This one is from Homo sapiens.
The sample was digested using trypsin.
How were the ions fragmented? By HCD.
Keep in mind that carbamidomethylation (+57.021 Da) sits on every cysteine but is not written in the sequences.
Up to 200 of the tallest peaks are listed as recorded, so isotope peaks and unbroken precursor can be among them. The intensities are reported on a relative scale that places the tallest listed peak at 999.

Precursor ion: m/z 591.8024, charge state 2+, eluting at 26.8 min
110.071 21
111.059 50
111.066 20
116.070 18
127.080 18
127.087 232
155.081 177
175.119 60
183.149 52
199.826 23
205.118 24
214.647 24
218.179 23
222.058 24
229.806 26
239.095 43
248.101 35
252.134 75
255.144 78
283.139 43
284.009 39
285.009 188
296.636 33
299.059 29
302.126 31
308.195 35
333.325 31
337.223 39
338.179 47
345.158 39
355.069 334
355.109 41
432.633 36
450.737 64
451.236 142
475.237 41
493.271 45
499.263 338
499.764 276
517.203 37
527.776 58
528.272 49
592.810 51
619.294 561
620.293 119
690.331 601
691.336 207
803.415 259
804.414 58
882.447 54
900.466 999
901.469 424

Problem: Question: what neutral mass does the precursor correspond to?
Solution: 1181.590 Da, obtained as 2 × (m/z − 1.00728).

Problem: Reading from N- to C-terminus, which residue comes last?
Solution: Arginine (R)

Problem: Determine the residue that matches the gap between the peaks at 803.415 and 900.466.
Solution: The distance between the peaks is 97.051, which fits the residue mass of proline (P), 97.053.

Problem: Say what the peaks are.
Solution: y1 +R 175.119 | y2 +Y 338.179 | y3 +H 475.237 | y5 +GS 619.294 | y6 +A 690.331 | y7 +L 803.415 | y8 +P 900.466 | y8++ 450.737 | y9++ +P 499.263 | y10++ +G 527.776 | b4 283.139 | b6 +PL 493.271 | a4 255.144 | int GP-CO 127.087 | int GP 155.081 | int GPP 252.134 | int PPL 308.195 | imm H 110.071 | y9++ isotope 499.764 | y5 isotope 620.293 | y6 isotope 691.336 | y7 isotope 804.414 | y8 isotope 901.469

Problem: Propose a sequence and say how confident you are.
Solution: GAGPPLAGSHYR
ID confidence: very high, 99%

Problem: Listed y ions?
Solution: y1, y2, y3, y5, y6, y7, y8, y9 and y10.

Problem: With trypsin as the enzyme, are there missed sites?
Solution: None present.